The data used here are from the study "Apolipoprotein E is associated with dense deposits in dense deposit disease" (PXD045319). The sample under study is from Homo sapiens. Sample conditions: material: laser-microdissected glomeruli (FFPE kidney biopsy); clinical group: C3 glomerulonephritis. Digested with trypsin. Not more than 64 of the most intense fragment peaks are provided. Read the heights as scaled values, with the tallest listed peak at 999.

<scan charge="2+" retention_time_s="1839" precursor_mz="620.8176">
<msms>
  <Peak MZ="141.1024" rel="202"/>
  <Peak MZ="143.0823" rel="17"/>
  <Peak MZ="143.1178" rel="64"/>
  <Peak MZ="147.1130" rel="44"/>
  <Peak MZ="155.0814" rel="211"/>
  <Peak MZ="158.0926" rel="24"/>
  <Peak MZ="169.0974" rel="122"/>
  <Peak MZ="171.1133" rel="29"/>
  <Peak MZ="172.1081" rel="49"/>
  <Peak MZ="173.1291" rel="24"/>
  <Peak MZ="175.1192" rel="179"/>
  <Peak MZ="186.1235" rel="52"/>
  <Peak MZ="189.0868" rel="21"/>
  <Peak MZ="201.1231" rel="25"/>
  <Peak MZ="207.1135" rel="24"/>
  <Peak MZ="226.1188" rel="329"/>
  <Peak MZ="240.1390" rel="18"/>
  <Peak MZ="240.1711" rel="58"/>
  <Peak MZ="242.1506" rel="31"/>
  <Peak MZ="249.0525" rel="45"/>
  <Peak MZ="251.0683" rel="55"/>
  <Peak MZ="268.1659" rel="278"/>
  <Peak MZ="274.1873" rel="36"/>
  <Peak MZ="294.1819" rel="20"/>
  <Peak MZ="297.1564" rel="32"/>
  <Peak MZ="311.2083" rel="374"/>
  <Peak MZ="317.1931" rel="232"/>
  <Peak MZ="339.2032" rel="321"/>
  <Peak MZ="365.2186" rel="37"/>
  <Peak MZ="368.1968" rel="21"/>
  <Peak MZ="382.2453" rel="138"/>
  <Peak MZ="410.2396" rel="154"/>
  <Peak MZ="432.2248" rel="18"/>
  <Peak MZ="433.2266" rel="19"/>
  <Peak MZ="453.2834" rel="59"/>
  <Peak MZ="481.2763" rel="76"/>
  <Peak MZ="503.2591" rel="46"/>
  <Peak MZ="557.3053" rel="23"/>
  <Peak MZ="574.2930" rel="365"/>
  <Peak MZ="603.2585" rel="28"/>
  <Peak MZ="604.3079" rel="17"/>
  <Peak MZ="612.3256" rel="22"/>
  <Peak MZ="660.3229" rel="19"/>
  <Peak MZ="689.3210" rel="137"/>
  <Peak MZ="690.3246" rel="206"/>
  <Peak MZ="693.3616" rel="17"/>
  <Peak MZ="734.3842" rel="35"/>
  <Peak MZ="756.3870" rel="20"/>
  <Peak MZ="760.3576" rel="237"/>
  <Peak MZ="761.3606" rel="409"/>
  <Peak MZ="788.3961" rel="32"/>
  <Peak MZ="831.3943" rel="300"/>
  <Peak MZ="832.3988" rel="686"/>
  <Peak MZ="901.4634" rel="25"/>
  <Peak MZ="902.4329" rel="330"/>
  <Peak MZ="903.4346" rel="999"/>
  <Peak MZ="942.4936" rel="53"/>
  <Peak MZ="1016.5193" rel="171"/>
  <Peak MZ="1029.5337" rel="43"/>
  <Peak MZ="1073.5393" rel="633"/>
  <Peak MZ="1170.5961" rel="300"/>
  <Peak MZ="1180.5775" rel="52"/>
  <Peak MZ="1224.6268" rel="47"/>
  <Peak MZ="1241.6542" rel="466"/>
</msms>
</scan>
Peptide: APGLAAADAADAAR - confident, 99%
Modified residues: none; Formula: C51H85N17O19; Error: -0.1 ppm; Explained intensity: 43%; Bond coverage: 11 of 13; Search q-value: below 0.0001; From protein: Membrane-associated guanylate kinase, WW and PDZ domain-containing protein 2 (MAGI2, Q86UL8); Protein positions: 1349-1362; Taxon: Homo sapiens; Neutral mass: 1239.621 Da; Order not shown by the fragments: A1-P2
Peaks accounted for:
141.1024 a2
158.0926 y1-NH3
169.0974 b2
175.1192 y1
226.1188 b3
242.1506 int GLA
268.1659 int PGL
311.2083 a4
317.1931 y3
339.2032 b4
382.2453 a5
410.2396 b5
432.2248 y4
453.2834 a6
481.2763 b6
503.2591 y5
574.2930 y6
689.3210 y7
760.3576 y8
831.3943 y9
902.4329 y10